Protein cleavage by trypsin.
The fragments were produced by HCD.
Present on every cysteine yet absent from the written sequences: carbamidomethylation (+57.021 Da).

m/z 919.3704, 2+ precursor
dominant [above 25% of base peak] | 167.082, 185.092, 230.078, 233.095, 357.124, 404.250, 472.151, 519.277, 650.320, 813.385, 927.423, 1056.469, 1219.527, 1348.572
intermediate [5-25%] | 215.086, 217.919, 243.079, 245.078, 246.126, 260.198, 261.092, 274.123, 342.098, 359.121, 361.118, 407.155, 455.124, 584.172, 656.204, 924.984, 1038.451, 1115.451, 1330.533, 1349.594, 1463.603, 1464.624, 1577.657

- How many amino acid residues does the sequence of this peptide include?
  It contains 15 residues.

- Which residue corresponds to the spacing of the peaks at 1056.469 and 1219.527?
  Measured gap 163.058 versus residue mass 163.063: a match to tyrosine (Y).

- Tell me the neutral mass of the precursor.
  1836.726 Da; that is (m/z − 1.00728) times 2.

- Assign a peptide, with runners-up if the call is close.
  EMNDEYENYMDGSLK, probability 99%

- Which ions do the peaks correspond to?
  230.078 -> internal ND | 233.095 -> a_2 | 243.079 -> b_2-H2O | 245.078 -> internal DE | 260.198 -> y_2 | 261.092 -> b_2 | 357.124 -> b_3-H2O | 359.121 -> internal NDE | 361.118 -> internal MND | 404.250 -> y_4 | 407.155 -> internal YEN | 472.151 -> b_4-H2O | 519.277 -> y_5 | 650.320 -> y_6 | 813.385 -> y_7 | 927.423 -> y_8 | 1038.451 -> y_9-H2O | 1056.469 -> y_9 | 1219.527 -> y_10 | 1348.572 -> y_11 | 1463.603 -> y_12 | 1577.657 -> y_13

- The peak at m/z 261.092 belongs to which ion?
  The annotation at m/z 261.092 is b_2, which stands for the first 2 residues (EM), charge 1+.